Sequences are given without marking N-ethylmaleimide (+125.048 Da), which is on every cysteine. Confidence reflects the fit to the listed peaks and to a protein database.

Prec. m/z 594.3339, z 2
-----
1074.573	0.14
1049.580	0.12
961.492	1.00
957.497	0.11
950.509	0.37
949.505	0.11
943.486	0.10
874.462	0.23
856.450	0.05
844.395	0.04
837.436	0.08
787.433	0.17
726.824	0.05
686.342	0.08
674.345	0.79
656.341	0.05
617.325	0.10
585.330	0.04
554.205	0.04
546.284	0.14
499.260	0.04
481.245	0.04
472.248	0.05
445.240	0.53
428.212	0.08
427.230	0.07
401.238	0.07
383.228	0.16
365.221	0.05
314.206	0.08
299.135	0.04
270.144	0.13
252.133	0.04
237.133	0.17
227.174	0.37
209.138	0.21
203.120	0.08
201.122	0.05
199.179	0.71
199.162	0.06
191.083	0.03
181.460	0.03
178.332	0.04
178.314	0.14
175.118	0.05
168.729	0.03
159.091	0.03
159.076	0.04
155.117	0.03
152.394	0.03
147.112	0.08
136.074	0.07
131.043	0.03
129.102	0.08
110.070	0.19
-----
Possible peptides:
1. ILSSIGATPSNK [confident]
PTMs: none | Molecular formula: C51H90N14O18 | Mass error: -2.1 ppm | Cleavages seen: 9 of 11 | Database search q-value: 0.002 | Precursor neutral mass: 1186.653 Da | Specificity: one end was not made by the enzyme | Order not fixed by the main ion series: P9-N11
What each peak is: 129.102 y1-H2O | 147.112 y1 | 199.179 a2 | 201.122 internal LS | 227.174 b2 | 252.133 internal ATP-H2O | 270.144 internal ATP | 299.135 internal PSN | 314.206 b3 | 383.228 b4-H2O | 401.238 b4 | 427.230 y4-H2O | 428.212 y4-NH3 | 445.240 y4 | 472.248 y10-H2O++ | 481.245 y10++ | 546.284 y5 | 585.330 prec-H2O++ | 617.325 y6 | 656.341 y7-H2O | 674.345 y7 | 787.433 y8 | 856.450 y9-H2O | 874.462 y9 | 943.486 y10-H2O | 961.492 y10 | 1074.573 y11

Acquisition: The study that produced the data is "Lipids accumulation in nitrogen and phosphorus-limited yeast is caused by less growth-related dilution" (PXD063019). The study covers Yarrowia lipolytica and Rhodotorula toruloides. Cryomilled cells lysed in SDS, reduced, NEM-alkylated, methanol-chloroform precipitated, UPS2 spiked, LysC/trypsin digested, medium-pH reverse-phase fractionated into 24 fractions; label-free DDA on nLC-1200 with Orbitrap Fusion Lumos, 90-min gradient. Sample details: strain: IFO0880; material: cells; method: label-free data-dependent acquisition, Orbitrap Fusion Lumos. The proteins were cleaved with trypsin. For these spectra the fragmentation method was HCD.